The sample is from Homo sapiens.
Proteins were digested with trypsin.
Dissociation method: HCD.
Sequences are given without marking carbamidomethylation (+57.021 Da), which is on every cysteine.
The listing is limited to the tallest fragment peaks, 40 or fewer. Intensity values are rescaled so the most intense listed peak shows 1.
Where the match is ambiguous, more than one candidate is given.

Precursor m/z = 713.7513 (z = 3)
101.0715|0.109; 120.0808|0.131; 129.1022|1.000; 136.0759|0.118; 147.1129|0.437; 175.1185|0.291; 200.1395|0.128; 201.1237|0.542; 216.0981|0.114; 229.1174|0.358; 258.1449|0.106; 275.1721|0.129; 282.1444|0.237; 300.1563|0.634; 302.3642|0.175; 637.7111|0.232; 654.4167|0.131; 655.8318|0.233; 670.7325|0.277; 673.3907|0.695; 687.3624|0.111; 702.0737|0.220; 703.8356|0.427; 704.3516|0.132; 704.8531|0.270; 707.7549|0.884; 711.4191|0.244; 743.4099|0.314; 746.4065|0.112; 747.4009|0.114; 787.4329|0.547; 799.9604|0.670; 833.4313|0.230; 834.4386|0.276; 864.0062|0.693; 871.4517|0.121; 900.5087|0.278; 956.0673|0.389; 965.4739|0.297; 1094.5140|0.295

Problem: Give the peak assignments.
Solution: 147.1129 (y1+ +K), 275.1721 (y2+ +Q), 673.3907 (y6+), 787.4329 (y7+ +N), 900.5087 (y8+ +L), 743.4099 (y13++), 799.9604 (y14++ +I), 864.0062 (y15++ +K), 956.0673 (y17++ +AI), 637.7111 (y17+++), 670.7325 (y18+++ +V), 229.1174 (b2+ +EV), 300.1563 (b3+ +A), 654.4167 (b6+ +IKI), 129.1022 (y1-H2O+), 258.1449 (y2-NH3+), 282.1444 (b3-H2O+), 201.1237 (a2+), 707.7549 (precursor-H2O+++), 101.0715 (imm Q)

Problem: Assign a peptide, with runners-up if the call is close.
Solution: EVAIKIIDKTQLNPTSLQK, high